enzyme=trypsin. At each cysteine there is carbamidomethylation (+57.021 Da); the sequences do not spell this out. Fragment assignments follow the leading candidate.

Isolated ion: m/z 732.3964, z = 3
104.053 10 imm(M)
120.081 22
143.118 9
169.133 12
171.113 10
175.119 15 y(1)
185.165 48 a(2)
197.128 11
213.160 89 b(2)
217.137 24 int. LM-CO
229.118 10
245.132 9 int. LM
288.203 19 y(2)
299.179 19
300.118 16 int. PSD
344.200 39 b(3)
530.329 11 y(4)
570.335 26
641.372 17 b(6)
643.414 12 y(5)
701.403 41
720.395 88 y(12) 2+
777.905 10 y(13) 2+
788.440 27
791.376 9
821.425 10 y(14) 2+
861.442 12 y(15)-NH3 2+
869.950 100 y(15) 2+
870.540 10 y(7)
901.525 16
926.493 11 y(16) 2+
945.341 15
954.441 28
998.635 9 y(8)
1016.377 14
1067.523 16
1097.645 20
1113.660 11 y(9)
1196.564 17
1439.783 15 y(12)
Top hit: VLMIPSDPNDDKNIILELR
ID confidence: firm
Alternatives: nothing close
Formula: C96H163N25O31S | Calculated mass: 2194.1668 Da | Precursor error: +0.3 ppm | Intensity explained: 64% | Bond coverage: 13 of 18